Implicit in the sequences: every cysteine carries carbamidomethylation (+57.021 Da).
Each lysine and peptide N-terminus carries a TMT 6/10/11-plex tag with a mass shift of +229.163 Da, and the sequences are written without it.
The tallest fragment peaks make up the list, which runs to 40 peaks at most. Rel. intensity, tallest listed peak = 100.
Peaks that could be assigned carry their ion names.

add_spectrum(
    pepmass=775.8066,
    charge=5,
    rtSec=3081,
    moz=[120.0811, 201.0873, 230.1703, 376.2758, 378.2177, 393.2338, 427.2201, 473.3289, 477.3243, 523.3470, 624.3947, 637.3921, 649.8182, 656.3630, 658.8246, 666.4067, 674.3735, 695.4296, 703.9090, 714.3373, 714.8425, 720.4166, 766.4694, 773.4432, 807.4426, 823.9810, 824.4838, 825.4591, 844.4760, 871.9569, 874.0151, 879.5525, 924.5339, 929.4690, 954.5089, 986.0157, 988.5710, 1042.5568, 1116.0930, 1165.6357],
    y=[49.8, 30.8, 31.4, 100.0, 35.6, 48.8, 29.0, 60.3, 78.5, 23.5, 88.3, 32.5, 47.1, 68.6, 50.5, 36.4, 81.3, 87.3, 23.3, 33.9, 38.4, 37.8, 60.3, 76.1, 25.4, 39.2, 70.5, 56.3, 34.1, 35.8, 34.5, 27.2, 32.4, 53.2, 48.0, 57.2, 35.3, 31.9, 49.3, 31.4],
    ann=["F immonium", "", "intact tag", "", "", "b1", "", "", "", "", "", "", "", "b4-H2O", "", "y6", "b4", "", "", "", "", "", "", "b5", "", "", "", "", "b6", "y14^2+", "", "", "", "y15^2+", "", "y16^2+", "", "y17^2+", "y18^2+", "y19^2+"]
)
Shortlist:
1. YPPSVAESDAADIVFLIDSSDAM(ox)KPDGIAHIR, 0.90
Modified residues: oxidation on M23 | Calculated mass: 3873.9865 Da | Matched intensity: 36% | Bond coverage: 11 of 31 | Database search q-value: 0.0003 | Order not fixed by the main ion series: P2-S4, E7-I13, S19-D26, G27-R32

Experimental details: Sample source (organism): Rattus norvegicus. Recorded for this sample: material: adenohypophysis; multiplexed conditions: negative control and GnRH (gonadorelin) treated. The proteins had been digested by trypsin. The peptide ions were fragmented by HCD; the mass spectrometer was Q Exactive HF.